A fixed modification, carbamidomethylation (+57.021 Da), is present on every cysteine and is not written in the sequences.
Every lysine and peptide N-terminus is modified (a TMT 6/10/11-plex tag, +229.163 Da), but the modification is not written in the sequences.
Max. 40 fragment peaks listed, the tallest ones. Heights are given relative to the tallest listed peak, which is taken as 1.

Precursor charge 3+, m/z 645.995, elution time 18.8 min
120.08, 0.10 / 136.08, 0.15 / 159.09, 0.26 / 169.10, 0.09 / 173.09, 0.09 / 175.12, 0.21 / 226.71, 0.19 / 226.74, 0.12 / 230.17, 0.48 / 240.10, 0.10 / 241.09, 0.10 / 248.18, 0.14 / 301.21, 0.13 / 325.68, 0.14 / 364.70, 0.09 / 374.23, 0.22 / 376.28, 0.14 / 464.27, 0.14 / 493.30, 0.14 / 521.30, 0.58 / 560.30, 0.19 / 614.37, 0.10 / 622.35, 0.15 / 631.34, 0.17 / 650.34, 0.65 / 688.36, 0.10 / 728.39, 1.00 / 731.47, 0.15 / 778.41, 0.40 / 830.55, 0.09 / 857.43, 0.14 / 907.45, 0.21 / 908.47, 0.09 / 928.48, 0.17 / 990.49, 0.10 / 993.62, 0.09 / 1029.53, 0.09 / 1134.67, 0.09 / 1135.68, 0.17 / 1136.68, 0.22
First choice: SGFEQETAEPAWQAR (99%)
Mods: only the fixed ones | Monoisotopic mass: 1934.9325 Da | Precursor neutral mass: 1934.963 Da | Order taken from the database: S1-G2, W12-A14
Peak annotations:
175.12  y1
560.30  y4
631.34  y5
728.39  y6
364.70  y6^2
857.43  y7
928.48  y8
1029.53  y9
374.23  b2
521.30  b3
650.34  b4
778.41  b5
907.45  b6
990.49  b7-18
493.30  a3
622.35  a4
169.10  PA internal
173.09  TA internal
120.08  imm F
159.09  imm W
230.17  whole tag
908.47  b6+i

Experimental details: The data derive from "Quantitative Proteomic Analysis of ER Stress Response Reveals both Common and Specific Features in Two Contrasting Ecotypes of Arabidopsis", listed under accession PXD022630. Derived from Arabidopsis thaliana. Conditions of this sample: material: whole seedlings. The protein sample was treated with trypsin for digestion. Measured on Q Exactive (HCD).